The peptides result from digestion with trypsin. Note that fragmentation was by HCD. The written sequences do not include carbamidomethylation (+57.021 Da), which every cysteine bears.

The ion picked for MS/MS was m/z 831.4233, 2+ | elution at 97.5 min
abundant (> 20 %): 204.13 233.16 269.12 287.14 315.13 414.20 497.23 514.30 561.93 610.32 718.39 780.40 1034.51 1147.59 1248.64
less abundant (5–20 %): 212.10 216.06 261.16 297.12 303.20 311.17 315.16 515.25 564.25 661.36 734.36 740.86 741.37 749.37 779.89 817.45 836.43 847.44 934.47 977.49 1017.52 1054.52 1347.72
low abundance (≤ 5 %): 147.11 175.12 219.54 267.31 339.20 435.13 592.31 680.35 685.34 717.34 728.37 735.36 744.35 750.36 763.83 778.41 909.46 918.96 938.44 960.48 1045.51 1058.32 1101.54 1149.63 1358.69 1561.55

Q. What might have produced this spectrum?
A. [Carbamyl]-DGVVTIGCVGFPNVGK
Est. probability: 99%
Also possible: nothing close

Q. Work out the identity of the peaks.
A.
147.11: y1
204.13: y2
212.10: int(PN)
216.06: b2
287.14: a3
297.12: b3-H2O
303.20: y3
311.17: int(PNV)
315.13: b3
414.20: b4
497.23: b5-H2O
514.30: y5
515.25: b5
610.32: b6-H2O
661.36: y6
685.34: b7
718.39: y7
817.45: y8
977.49: y9
1034.51: y10
1147.59: y11
1248.64: y12
1347.72: y13

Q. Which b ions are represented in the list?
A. b2, b3, b4, b5 and b7.

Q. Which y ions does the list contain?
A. y1, y2, y3, y5, y6, y7, y8, y9, y10, y11, y12 and y13.

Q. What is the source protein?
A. Guanine nucleotide-binding protein-like 1 (GNL1, P36915), residues 358 to 373.